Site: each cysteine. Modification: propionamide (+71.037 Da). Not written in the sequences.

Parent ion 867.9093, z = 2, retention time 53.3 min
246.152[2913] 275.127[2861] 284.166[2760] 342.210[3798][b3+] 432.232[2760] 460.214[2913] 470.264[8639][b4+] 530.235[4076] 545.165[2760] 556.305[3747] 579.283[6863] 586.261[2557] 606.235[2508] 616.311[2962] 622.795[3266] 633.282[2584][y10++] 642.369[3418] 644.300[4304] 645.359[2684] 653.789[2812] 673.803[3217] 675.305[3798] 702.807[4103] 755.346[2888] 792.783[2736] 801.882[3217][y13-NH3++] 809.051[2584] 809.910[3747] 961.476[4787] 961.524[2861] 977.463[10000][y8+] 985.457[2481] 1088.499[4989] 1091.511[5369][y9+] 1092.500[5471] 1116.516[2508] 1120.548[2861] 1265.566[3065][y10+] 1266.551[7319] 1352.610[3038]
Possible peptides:
1) DILQCNPDTEICTK	60%
2) other	40%
Observed mass: 1733.804 Da

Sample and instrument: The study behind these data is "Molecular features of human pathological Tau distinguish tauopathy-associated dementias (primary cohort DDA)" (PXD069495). The sample analysed here came from Homo sapiens. Recorded for this sample: material: cerebral cortex; clinical group: chronic traumatic encephalopathy; extract: sarkosyl-insoluble fraction. Protein digestion was performed with trypsin. Acquisition was done on timsTOF Pro.